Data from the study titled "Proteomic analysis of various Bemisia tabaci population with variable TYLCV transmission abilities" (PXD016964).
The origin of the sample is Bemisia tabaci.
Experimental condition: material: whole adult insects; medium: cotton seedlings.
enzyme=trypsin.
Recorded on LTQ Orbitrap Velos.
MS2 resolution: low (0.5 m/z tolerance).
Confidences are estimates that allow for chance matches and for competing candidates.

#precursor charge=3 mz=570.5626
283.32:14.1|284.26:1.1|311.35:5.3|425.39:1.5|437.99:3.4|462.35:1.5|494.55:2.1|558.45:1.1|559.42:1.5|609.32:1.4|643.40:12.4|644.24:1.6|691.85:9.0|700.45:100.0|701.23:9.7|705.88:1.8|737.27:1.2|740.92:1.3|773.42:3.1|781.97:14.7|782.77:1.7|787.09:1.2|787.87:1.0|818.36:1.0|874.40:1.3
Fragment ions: a(2)+ at 283.32 | b(2)+ at 311.35 | y(8)++ at 437.99 | y(9)++ at 494.55 | y(11)++ at 643.40 | y(12)++ at 700.45 | y(13)++ at 781.97
Plausible peptides: {"FYNC[Methylthio]C[Methylthio]IHQFGSGNK": "99%"}
PTMs: methylthio (MMTS) blocking on C4 and methylthio (MMTS) blocking on C5
Theoretical neutral mass: 1708.6619 Da
Explained intensity: 78%
Bond coverage: 5 of 13
Precursor neutral mass: 1708.666 Da
Order not fixed by the main ion series: H7-K14